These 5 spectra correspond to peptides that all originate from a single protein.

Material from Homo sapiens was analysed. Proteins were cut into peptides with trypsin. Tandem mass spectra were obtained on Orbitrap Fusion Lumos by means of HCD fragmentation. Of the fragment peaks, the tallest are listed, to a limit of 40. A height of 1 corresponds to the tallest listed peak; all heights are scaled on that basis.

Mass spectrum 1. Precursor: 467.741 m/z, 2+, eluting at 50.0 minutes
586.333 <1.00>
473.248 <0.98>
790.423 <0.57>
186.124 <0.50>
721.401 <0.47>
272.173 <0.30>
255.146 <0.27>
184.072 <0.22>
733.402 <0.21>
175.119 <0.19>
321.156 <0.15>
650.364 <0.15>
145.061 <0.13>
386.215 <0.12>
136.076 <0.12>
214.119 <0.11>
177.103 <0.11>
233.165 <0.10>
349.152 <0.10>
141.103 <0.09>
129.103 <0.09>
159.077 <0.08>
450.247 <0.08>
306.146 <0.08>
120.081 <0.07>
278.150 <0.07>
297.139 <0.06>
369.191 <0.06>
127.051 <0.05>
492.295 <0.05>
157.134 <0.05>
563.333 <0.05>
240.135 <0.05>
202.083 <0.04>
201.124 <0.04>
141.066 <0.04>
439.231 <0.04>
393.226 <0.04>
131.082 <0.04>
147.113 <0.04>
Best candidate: (+43.01)-TGFLSNPR
Confidence in the match: 90%
Also possible: none close
Fragment ions: y5 (586.333) | y4 (473.248) | y7 (790.423) | y2 (272.173) | y2-NH3 (255.146) | b2-H2O (184.072) | y6 (733.402) | y1 (175.119) | a3 (321.156) | b1 (145.061) | y3 (386.215) | b3 (349.152) | Imm-F (120.081) | y3-NH3 (369.191) | b2 (202.083) | internal LS (201.124)

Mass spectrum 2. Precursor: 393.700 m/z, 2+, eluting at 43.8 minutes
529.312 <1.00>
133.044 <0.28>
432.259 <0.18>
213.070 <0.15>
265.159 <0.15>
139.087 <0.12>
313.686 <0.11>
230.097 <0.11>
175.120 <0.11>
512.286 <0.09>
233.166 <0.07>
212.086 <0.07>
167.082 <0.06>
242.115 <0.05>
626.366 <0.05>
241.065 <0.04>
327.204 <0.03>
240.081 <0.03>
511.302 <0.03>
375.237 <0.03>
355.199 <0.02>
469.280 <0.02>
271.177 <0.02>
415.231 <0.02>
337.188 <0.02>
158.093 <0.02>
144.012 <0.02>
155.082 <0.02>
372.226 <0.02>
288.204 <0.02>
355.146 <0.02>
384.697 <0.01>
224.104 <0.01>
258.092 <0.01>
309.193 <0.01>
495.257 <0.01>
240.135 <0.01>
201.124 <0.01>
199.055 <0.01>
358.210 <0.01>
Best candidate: C(+57.02)PPGSLR
Confidence in the match: 99%
Also possible: none close
Fragment ions: y5 (529.312) | a1 (133.044) | y4 (432.259) | y5^2+ (265.159) | y6^2+ (313.686) | a2 (230.097) | y1 (175.120) | y5-NH3 (512.286) | internal PGS (242.115) | y6 (626.366) | b2-H2O (240.081) | y5-H2O (511.302) | y3 (375.237) | internal PGSL (355.199) | y2-NH3 (271.177) | y4-NH3 (415.231) | y1-NH3 (158.093) | internal PG (155.082) | y2 (288.204) | b3 (355.146) | precursor-H2O^2+ (384.697) | internal PGS-H2O (224.104) | b2 (258.092) | internal SL (201.124) | y3-NH3 (358.210)

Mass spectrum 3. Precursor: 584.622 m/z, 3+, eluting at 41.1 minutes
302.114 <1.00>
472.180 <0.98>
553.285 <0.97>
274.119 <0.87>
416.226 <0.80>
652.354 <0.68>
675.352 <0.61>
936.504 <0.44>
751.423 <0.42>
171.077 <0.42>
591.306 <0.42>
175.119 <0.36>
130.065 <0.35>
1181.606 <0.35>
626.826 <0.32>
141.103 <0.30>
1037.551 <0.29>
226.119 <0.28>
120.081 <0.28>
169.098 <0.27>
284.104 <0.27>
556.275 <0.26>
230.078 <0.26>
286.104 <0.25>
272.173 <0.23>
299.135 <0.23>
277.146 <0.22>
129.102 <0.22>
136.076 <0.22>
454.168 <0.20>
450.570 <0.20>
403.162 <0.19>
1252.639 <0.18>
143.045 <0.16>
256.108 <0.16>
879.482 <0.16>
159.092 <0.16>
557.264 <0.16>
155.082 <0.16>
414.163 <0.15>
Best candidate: DWTPAGSTGQVVHGSPR
Confidence in the match: 99%
Also possible: none close
Fragment ions: b2 (302.114) | y5 (553.285) | a2 (274.119) | y4 (416.226) | y6 (652.354) | y14^2+ (675.352) | y9 (936.504) | y7 (751.423) | y12^2+ (591.306) | y1 (175.119) | y12 (1181.606) | y13^2+ (626.826) | internal PA-CO (141.103) | y10 (1037.551) | internal PAG (226.119) | internal PA (169.098) | b2-H2O (284.104) | y2 (272.173) | y5^2+ (277.146) | y14^3+ (450.570) | b3 (403.162) | y13 (1252.639) | y8 (879.482) | Imm-W (159.092)

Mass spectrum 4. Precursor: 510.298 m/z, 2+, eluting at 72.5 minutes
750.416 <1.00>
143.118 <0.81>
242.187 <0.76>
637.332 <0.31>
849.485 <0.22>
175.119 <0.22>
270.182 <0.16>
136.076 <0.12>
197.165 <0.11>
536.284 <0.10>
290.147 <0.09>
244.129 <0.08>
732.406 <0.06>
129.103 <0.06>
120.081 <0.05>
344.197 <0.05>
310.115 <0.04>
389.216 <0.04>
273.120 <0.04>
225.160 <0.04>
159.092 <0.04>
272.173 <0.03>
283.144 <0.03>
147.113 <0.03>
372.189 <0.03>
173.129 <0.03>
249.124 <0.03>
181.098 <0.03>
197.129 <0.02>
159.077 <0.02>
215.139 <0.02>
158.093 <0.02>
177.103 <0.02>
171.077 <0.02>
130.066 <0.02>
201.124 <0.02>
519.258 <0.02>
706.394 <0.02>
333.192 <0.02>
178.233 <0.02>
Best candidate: (+57.02)-LVLTFVDR
Confidence in the match: 85%
Also possible: none close
Fragment ions: y6 (750.416) | a1 (143.118) | a2 (242.187) | y5 (637.332) | y7 (849.485) | y1 (175.119) | b2 (270.182) | y4 (536.284) | y2 (290.147) | y6-H2O (732.406) | Imm-F (120.081) | y3 (389.216) | y2-NH3 (273.120) | y3-NH3 (372.189) | internal TF (249.124) | internal LT-H2O (197.129) | internal LT (215.139) | y1-NH3 (158.093) | y4-NH3 (519.258)

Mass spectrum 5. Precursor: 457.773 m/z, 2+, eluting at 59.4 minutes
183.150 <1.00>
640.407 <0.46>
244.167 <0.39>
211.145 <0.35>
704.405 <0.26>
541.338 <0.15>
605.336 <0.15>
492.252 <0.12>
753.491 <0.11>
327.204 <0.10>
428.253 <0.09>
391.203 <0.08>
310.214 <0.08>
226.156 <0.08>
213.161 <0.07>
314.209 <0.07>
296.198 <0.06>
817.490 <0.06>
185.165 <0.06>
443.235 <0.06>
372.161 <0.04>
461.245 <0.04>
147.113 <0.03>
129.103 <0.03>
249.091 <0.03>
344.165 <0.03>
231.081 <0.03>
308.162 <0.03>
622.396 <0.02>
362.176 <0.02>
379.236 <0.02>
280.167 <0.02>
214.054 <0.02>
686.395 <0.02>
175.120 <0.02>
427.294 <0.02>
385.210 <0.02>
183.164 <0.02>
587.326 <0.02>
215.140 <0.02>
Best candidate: PIVLTM(+15.99)PK
Confidence in the match: 99%
Also possible: none close
Fragment ions: a2 (183.150) | y6-CH4SO (640.407) | y2 (244.167) | b2 (211.145) | y6 (704.405) | y5-CH4SO (541.338) | y5 (605.336) | y4 (492.252) | y7-CH4SO (753.491) | y3-CH4SO (327.204) | y4-CH4SO (428.253) | y3 (391.203) | b3 (310.214) | y2-H2O (226.156) | internal IV (213.161) | internal VLT (314.209) | internal VLT-H2O (296.198) | y7 (817.490) | internal IV-CO (185.165) | internal VLTM(+15.99) (461.245) | y1 (147.113) | y1-H2O (129.103) | internal TM(+15.99) (249.091) | internal LTM(+15.99)-H2O (344.165) | internal TM(+15.99)-H2O (231.081) | internal LTM(+15.99) (362.176) | y6-H2O (686.395) | internal IVLT (427.294) | y5-H2O (587.326) | internal LT (215.140)

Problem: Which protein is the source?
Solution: Cartilage intermediate layer protein 1 (CILP, O75339).

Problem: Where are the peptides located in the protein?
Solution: DWTPAGSTGQVVHGSPR (98-114), CPPGSLR (139-145), PIVLTMPK (284-291), LVLTFVDR (537-544), TGFLSNPR (784-791).

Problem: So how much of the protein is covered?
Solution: 48 of 1184 residues (4%).